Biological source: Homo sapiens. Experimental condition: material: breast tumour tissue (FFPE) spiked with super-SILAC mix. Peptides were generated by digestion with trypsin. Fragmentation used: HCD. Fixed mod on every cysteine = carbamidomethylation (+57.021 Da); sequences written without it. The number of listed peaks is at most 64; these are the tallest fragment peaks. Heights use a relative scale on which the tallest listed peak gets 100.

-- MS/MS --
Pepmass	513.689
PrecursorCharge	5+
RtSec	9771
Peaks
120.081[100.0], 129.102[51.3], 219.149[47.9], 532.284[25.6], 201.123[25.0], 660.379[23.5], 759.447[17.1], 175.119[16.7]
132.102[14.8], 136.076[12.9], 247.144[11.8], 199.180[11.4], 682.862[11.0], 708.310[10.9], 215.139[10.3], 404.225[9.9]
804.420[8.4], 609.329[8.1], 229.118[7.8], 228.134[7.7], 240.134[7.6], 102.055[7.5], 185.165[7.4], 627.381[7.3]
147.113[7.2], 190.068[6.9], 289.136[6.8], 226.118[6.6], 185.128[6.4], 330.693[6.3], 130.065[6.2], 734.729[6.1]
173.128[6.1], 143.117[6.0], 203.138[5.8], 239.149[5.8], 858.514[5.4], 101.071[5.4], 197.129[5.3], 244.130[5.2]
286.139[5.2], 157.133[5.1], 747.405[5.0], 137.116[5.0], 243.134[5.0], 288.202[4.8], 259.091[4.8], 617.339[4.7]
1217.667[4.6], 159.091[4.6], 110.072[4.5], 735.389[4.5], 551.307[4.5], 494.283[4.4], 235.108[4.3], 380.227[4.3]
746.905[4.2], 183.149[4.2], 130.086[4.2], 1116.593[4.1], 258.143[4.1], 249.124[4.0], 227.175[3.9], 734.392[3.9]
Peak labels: 101.071 -> imm(Q) | 102.055 -> imm(E) | 120.081 -> imm(F) | 175.119 -> y1 | 199.180 -> internal IL-28 | 201.123 -> internal LD-28 | 215.139 -> internal EI-28 | 219.149 -> a2 | 227.175 -> internal IL | 228.134 -> internal VQ | 229.118 -> internal LD | 240.134 -> internal KE-18 | 243.134 -> internal EI | 244.130 -> internal DK | 247.144 -> b2 | 249.124 -> internal FT | 258.143 -> internal KE | 259.091 -> internal EE | 330.693 -> y5^2 | 380.227 -> y6^2 | 404.225 -> y3 | 494.283 -> y8^2 | 532.284 -> y4 | 609.329 -> y10^2 | 660.379 -> y5 | 682.862 -> y11^2 | 746.905 -> y12^2 | 747.405 -> y12^2 isotope | 759.447 -> y6 | 804.420 -> y13^2 | 858.514 -> y7 | 1116.593 -> y9
Candidate peptides:
1. VFVQKEILDKFTEEVVKQTQR (prob. 99%)
Chemical formula: C116H190N30O35 | Matched intensity: 63% | From protein: 4-trimethylaminobutyraldehyde dehydrogenase (ALDH9A1, P49189) | Species: Homo sapiens | Residues whose order the peaks leave open: V1-F2, V3-L8, T19-Q20